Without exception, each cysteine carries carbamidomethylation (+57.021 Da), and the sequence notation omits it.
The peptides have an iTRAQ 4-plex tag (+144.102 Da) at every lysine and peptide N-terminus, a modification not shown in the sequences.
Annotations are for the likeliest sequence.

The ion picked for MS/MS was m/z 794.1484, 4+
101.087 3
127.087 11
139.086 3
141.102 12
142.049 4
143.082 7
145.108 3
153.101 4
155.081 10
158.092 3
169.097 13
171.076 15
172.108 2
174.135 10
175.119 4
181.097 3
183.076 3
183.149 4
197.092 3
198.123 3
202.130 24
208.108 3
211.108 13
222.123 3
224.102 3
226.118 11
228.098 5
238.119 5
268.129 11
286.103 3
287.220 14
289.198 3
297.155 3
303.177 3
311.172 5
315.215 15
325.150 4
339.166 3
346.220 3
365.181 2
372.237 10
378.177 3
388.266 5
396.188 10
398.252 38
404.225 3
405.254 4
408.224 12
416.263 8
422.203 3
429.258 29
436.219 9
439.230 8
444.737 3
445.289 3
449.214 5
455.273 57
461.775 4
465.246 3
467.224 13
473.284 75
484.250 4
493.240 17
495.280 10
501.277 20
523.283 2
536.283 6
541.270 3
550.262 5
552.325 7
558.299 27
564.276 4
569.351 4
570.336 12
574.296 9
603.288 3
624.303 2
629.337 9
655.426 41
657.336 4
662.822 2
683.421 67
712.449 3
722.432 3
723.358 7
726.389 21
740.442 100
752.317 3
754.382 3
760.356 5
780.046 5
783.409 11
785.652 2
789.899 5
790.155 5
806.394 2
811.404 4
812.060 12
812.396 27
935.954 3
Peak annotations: y1 +R at 175.12 | y3 +GA at 303.18 | y4 +T at 404.23 | y5 +P at 501.28 | y6 +G at 558.30 | y7 +A at 629.34 | y8 +P at 726.39 | y9 +G at 783.41 | y13^2+ at 564.28 | y19^2+ at 935.95 | y19^3+ at 624.30 | y26^3+ at 812.06 | b1 +G at 202.13 | b2 +L at 315.22 | b3 +T at 416.26 | b4 +G at 473.28 | b5 +P at 570.34 | b6 +I at 683.42 | b7 +G at 740.44 | y1-NH3 at 158.09 | y5-NH3 at 484.25 | y6-NH3 at 541.27 | b3-H2O at 398.25 | b4-H2O at 455.27 | b5-H2O at 552.33 | b7-H2O at 722.43 | a1 at 174.14 | a2 at 287.22 | a3 at 388.27 | a4 at 445.29 | a6 at 655.43 | a7 at 712.45 | prec-NH3^4+ at 789.90 | internal GP-CO at 127.09 | internal PA-CO at 141.10 | internal P(+15.99)G-CO at 143.08 | internal GP at 155.08 | internal PA at 169.10 | internal P(+15.99)G at 171.08 | internal PP(+15.99) at 211.11 | internal GPA at 226.12 | internal GPP(+15.99) at 268.13 | internal P(+15.99)GD at 286.10 | internal PAGA at 297.16 | internal GPP(+15.99)G at 325.15 | internal P(+15.99)GPA at 339.17 | internal PP(+15.99)GP at 365.18 | internal P(+15.99)GPAG at 396.19 | internal PP(+15.99)GPA at 436.22 | internal P(+15.99)GPAGA at 467.22 | internal PP(+15.99)GPAG at 493.24 | internal DKGE at 574.30 | cleaved tag at 145.11 | prec-NH3^4+ iso1 at 790.16 | y26^3+ iso1 at 812.40
Call: GLTGPIGPP(+15.99)GPAGAP(+15.99)GDKGESGP(+15.99)SGPAGPTGAR
Est. probability: 0.30
Observed mass: 3172.564 Da

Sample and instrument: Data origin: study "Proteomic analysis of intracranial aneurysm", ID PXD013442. Organism: Homo sapiens. Recorded for this sample: material: brain vessel tissue; groups in itraq mix: control and three intracranial aneurysm subgroups (pooled). The sample was digested using trypsin. MS2 spectra: HCD, acquired on LTQ Orbitrap.